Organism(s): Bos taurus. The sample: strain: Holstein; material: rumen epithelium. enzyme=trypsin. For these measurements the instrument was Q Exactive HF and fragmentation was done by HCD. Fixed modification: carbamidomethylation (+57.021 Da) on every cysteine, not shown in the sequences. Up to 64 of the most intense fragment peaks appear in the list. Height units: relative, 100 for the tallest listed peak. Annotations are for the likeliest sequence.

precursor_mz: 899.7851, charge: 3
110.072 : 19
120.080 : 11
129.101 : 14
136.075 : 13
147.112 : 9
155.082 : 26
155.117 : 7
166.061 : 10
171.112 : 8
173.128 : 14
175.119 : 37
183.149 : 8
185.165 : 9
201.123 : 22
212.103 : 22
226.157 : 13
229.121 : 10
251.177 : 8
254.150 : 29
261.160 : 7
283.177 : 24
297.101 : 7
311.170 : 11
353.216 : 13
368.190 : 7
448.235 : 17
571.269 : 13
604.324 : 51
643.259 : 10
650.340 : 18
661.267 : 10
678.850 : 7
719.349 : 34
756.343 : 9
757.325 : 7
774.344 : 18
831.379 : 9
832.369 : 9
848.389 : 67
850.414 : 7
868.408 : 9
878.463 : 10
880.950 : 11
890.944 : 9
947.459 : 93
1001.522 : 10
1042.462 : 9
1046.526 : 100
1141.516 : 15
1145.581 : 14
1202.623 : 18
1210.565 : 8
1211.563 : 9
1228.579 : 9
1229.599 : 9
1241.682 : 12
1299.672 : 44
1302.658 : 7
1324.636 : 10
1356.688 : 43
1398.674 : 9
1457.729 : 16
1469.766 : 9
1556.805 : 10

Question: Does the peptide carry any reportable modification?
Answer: No reportable modification.

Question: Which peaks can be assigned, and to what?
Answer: [(175.119, "y1"), (448.235, "y3"), (604.324, "y5"), (719.349, "y6"), (848.389, "y7"), (947.459, "y8"), (1046.526, "y9"), (1145.581, "y10"), (1202.623, "y11"), (1299.672, "y12"), (650.340, "y12^2"), (1356.688, "y13"), (678.850, "y13^2"), (1469.766, "y14"), (1556.805, "y15"), (171.112, "b2"), (661.267, "b6"), (774.344, "b7"), (831.379, "b8"), (1042.462, "b10"), (1141.516, "b11"), (1228.579, "b12"), (1398.674, "b14"), (643.259, "b6-H2O"), (756.343, "b7-H2O"), (757.325, "b7-NH3"), (1210.565, "b12-H2O"), (1324.636, "b13-NH3"), (155.082, "internal-GP"), (173.128, "internal-SI-CO"), (201.123, "internal-SI"), (212.103, "internal-PN"), (254.150, "internal-PGV"), (311.170, "internal-PNV"), (353.216, "internal-PGVV"), (368.190, "internal-GPNV"), (1211.563, "b12-H2O 13C")]

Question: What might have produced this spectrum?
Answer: {"IGENCSIGPNVSLGPGVVVEDGVCIR": "99%"}

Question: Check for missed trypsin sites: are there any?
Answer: None were missed.

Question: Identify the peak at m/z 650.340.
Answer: The peak at m/z 650.340 comes from y12^2, that is, the last 12 residues (PGVVVEDGVCIR), charge 2+.

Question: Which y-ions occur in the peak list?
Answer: y1, y3, y5, y6, y7, y8, y9, y10, y11, y12, y13, y14 and y15.